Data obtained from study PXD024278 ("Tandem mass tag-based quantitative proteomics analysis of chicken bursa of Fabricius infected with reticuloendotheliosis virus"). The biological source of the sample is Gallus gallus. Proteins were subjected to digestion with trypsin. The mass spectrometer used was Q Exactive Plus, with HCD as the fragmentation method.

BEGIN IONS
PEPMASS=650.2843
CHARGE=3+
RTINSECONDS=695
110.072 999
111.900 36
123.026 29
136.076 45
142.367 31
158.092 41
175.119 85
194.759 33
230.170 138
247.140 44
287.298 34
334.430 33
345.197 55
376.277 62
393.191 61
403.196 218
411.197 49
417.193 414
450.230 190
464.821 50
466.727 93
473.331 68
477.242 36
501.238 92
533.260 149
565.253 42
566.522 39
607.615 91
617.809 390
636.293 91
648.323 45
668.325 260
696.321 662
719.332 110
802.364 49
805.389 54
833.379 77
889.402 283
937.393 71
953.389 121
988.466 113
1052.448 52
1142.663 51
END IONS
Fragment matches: y(1)+ 175.119, y(4)+ 450.230, y(5)+ 565.253, y(6)+ 636.293, b(1)+ 345.197, b(3)+ 533.260, b(4)+ 696.321, b(5)+ 833.379, b(5)++ 417.193, b(6)++ 466.727, y(1)-NH3+ 158.092, y(7)-CH4SO+ 719.332, b(7)-H2O++ 501.238, a(4)+ 668.325, a(5)+ 805.389, immonium H 110.072, immonium Y 136.076, cleaved tag 230.170
Top candidate: (+229.16)-DMGYHVSM(+15.99)M(+15.99)ADSTSR, probability 0.99
Molecular formula: C75[13C]4H126N21[15N]O29S3; Calculated mass: 1947.8328 Da; Matched intensity: 63%; Order taken from the database: M2-G3, S7-M9, S12-S14